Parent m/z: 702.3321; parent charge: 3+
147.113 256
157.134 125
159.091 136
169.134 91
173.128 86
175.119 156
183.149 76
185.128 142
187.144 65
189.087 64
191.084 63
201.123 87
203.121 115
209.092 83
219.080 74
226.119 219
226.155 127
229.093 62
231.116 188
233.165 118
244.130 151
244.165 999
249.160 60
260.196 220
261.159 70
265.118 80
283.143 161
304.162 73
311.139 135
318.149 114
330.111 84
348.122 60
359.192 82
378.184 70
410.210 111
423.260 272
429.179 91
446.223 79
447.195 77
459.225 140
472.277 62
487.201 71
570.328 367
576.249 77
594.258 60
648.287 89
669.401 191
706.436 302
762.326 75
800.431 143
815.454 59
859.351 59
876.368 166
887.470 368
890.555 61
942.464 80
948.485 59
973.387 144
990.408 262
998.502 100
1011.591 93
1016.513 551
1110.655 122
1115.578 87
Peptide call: DKTTSDNNNVESMVFYLK (high, 99%)
Elemental formula: C90H141N23O33S
Mass error: -1.8 ppm
Cleavages seen: 14 of 17
From protein: 14-3-3 domain-containing protein (DPMN_187485, A0A9D4I938)
Neutral mass: 2103.974 Da
Annotated peaks: y1 at 147.113; int. TS at 189.087; int. SM-CO at 191.084; int. MV-CO at 203.121; int. SM at 219.080; b2-H2O at 226.119; int. NN at 229.093; int. MV at 231.116; b2 at 244.130; y2 at 260.196; int. FY-CO at 283.143; int. FY at 311.139; int. SMV at 318.149; int. ESM-H2O at 330.111; int. ESM at 348.122; int. MVF at 378.184; int. VFY at 410.210; y3 at 423.260; b4 at 446.223; b9-NH3++ at 487.201; y4 at 570.328; b6 at 648.287; y5 at 669.401; b7 at 762.326; y6 at 800.431; b8-NH3 at 859.351; b8 at 876.368; y7 at 887.470; b9-NH3 at 973.387; b9 at 990.408; y8-H2O at 998.502; y8 at 1016.513; y9 at 1115.578

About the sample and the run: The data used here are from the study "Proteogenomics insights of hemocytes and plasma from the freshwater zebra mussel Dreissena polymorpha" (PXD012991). Sample: Dreissena polymorpha. Digestion: trypsin. The mass spectrometer was Q Exactive.